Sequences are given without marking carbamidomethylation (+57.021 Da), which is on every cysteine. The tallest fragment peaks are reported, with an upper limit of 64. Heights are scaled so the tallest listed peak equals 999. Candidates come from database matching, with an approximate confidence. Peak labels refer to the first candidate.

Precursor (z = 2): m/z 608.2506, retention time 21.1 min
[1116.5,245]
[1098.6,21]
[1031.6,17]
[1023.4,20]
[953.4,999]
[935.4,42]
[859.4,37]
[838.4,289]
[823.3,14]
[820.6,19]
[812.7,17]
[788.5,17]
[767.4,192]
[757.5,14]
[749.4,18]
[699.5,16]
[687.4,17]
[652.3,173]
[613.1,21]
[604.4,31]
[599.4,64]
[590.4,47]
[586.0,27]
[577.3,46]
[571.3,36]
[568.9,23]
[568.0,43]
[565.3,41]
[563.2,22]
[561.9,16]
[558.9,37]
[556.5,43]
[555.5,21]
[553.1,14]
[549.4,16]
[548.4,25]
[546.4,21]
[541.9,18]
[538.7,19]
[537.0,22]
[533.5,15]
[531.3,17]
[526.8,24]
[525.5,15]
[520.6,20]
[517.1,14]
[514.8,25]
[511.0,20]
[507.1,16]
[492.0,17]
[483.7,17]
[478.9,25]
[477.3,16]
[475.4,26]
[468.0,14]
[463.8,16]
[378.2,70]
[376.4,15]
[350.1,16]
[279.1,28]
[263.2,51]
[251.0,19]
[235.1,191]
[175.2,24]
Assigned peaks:
175.2	y1+
235.1	a2+
263.2	b2+
378.2	b3+
546.4	b5-H2O+
558.9	y9++
565.3	y4+
599.4	p-H2O++
652.3	y5+
767.4	y6+
838.4	y7+
935.4	y8-H2O+
953.4	y8+
1023.4	b9-H2O+
1098.6	y9-H2O+
1116.5	y9+
Interpretation: VYDADSCTER
ID confidence: 0.99
Modified residues: only the fixed ones
Chemical formula: C48H74N14O21S
Monoisotopic mass: 1214.4874 Da
Bonds covered: 7 of 9
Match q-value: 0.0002
Order taken from the database: C7-E9

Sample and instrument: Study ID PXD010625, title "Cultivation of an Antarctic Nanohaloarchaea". Conditions of this sample: run type: fraction series; organism: Candidatus Nanohaloarchaeum antarcticus with Halorubrum lacusprofundi (enrichment co-culture); material: cells (whole cell protein extract); extract: SDS-PAGE gel slice, in-gel trypsin digest; fraction: gel slice 95-175 kDa. The digest was prepared with trypsin. Instrument | Orbitrap Fusion Lumos. Expect fragment mass errors of up to 0.5 m/z.